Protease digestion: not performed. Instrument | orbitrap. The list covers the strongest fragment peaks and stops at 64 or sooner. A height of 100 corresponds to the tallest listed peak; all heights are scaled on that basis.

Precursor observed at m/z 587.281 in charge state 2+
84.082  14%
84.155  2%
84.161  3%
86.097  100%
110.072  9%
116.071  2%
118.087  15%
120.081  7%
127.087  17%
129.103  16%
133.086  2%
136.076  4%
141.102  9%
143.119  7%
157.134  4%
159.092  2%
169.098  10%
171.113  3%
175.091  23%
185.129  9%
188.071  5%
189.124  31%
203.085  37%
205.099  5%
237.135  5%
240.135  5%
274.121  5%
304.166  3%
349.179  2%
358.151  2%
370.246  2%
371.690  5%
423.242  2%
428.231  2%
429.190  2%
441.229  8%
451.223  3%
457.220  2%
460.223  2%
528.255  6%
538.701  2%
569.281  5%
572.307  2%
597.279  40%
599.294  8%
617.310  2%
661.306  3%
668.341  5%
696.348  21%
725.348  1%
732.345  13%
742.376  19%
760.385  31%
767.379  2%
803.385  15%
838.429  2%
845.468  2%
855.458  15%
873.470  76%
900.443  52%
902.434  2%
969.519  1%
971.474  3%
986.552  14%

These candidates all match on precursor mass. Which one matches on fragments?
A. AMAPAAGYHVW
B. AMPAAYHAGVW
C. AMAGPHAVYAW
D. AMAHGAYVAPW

Option: A; peptide: AMAPAAGYHVW. Count the b and y ions that match: 10 for A, 7 for B, 5 for C and 5 for D.

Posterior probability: 0.99
Annotation:
y1: 205.099
y2: 304.166
y3: 441.229
y5: 661.306
y6: 732.345
y7: 803.385
y8: 900.443
y9: 971.474
b2: 203.085
b3: 274.121
a2: 175.091
APA internal: 240.135
GYH internal: 358.151
AGYH internal: 429.190
GYHV internal: 457.220
PAAGY internal: 460.223
PAAGYH internal: 597.279
Imm-H: 110.072
Imm-Y: 136.076
Imm-W: 159.092